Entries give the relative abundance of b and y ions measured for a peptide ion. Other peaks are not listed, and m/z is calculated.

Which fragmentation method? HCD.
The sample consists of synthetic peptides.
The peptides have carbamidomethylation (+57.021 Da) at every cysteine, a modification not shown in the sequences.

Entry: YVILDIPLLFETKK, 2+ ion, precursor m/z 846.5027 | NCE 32
147.113	1	y1+
263.139	79	b2+
275.208	2	y2+
376.223	31	b3+
488.297	4	y8++
489.307	5	b4+
505.298	6	y4+
544.839	2	y9++
604.334	23	b5+
652.366	10	y5+
658.895	3	y11++
715.437	5	y12++
717.418	3	b6+
765.451	7	y6+
814.471	1	b7+
878.535	3	y7+
975.587	100	y8+
1088.671	18	y9+
1203.698	37	y10+
1316.782	30	y11+
1429.866	15	y12+

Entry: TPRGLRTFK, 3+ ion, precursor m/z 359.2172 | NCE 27
147.113	56	y1+
294.181	4	y2+
341.211	23	b6++
361.221	13	y6++
391.735	40	b7++
395.229	7	y3+
439.272	9	y7++
465.269	87	b8++
487.798	100	y8++
721.436	7	y6+

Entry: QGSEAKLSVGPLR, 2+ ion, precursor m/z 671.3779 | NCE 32
175.119	17	y1+
186.087	9	b2+
273.119	3	b3+
385.256	7	y3+
402.162	4	b4+
435.282	10	y8++
442.277	43	y4+
470.801	12	y9++
473.199	4	b5+
541.346	17	y5+
578.838	11	y11++
607.349	18	y12++
628.378	92	y6+
714.378	3	b7+
741.462	100	y7+
869.557	47	y8+
940.594	42	y9+
1069.636	12	y10+
1156.668	10	y11+
1213.690	3	y12+

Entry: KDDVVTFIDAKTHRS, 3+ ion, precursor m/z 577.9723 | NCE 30
106.050	27	y1+
244.129	20	b2+
262.151	13	y2+
314.680	13	y5++
350.198	67	y6++
359.156	13	b3+
399.210	27	y3+
407.712	20	y7++
458.225	13	b4+
464.254	20	y8++
500.258	87	y4+
537.788	20	y9++
557.293	33	b5+
588.312	40	y10++
628.353	40	y5+
637.846	47	y11++
658.341	20	b6+
687.380	20	y12++
699.390	40	y6+
744.894	33	y13++
802.407	100	y14++
805.409	40	b7+
814.417	60	y7+
927.501	20	y8+
1033.520	20	b9+
1074.569	13	y9+
1175.617	13	y10+

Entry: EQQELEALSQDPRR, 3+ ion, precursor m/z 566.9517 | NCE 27
175.119	3	y1+
214.640	12	y3++
258.108	21	b2+
336.183	2	y5++
379.699	20	y6++
386.167	1	b3+
428.273	24	y3+
436.241	17	y7++
471.759	56	y8++
536.281	100	y9++
592.823	93	y10++
657.344	84	y11++
721.373	95	y12++
758.390	2	y6+

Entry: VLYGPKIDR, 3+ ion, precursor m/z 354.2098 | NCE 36
175.119	69	y1+
213.160	6	b2+
266.166	4	y4++
290.146	17	y2+
314.692	49	y5++
343.203	76	y6++
403.230	76	y3+
424.735	23	y7++
481.277	3	y8++
531.325	79	y4+
628.378	40	y5+
685.399	100	y6+
848.462	24	y7+

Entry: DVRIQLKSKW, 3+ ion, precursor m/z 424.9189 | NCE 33
186.106	13	b3++
205.097	62	y1+
215.103	24	b2+
274.663	13	y4++
306.677	27	b5++
331.205	13	y5++
333.192	42	y2+
371.204	89	b3+
420.224	89	y3+
427.266	2	b7++
451.777	9	y7++
470.782	24	b8++
484.288	71	b4+
529.827	60	y8++
534.830	67	b9++
548.319	80	y4+
579.361	11	y9++
612.346	100	b5+
661.403	24	y5+
725.430	38	b6+
853.525	36	b7+
940.557	7	b8+

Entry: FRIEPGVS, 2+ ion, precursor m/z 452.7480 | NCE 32
106.050	19	y1+
205.118	3	y2+
273.655	1	b4++
304.177	3	b2+
322.182	3	b5++
350.692	4	b6++
359.193	3	y4+
400.227	5	b7++
417.261	2	b3+
546.303	24	b4+
643.356	2	b5+
700.378	100	b6+
799.446	13	b7+

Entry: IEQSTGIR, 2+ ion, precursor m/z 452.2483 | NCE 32
175.119	13	y1+
223.640	1	y4++
243.134	21	b2+
288.203	6	y2+
345.224	16	y3+
371.193	2	b3+
446.272	15	y4+
533.304	51	y5+
661.363	100	y6+
790.405	56	y7+

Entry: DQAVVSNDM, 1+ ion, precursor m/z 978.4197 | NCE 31
244.093	39	b2+
265.085	4	y2+
315.130	100	b3+
379.128	3	y3+
414.198	48	b4+
466.160	4	y4+
513.267	5	b5+
565.229	4	y5+

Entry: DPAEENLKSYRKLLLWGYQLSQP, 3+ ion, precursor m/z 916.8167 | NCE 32
116.071	100	y1+
213.087	27	b2+
244.129	6	y2+
284.124	29	b3+
331.161	4	y3+
413.167	21	b4+
542.209	14	b5+
656.252	11	b6+
716.365	3	b12++
801.462	3	y13++
829.449	11	b14++
882.993	4	y14++
885.991	10	b15++
979.031	10	b16++
1007.541	8	b17++
1089.073	16	b18++
1153.102	31	b19++
1209.644	6	b20++
1253.160	8	b21++
1317.720	6	y11+

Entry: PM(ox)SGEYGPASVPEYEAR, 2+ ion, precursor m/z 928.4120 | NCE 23
175.119	4	y1+
245.095	19	b2+
246.156	12	y2+
332.127	5	b3+
375.199	5	y3+
389.149	2	b4+
518.192	22	b5+
538.262	9	y4+
681.255	23	b6+
738.276	10	b7+
764.357	100	y6+
863.426	14	y7+
879.886	2	y16++
906.366	11	b9+
950.458	14	y8+
993.398	8	b10+
1092.467	45	b11+
1118.548	26	y10+
1175.569	37	y11+
1318.562	2	b13+
1338.632	23	y12+
1610.668	4	b15+
1611.729	9	y15+

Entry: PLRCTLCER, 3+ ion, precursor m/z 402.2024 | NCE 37
175.119	100	y1+
184.126	2	b3++
211.144	9	b2+
264.142	7	b4++
289.142	2	y4++
304.162	21	y2+
314.665	4	b5++
367.245	8	b3+
464.192	82	y3+
497.731	32	y7++
527.276	2	b4+
554.273	87	y8++
577.276	32	y4+
628.324	11	b5+
678.324	16	y5+
838.355	31	y6+

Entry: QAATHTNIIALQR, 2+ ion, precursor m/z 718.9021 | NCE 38
175.119	68	y1+
200.103	27	b2+
271.140	14	b3+
303.178	12	y2+
416.262	14	y3+
487.299	33	y4+
533.312	13	y9++
600.383	33	y5+
713.467	22	y6+
827.510	58	y7+
928.557	100	y8+
1065.616	40	y9+
1166.664	13	y10+
1237.701	15	y11+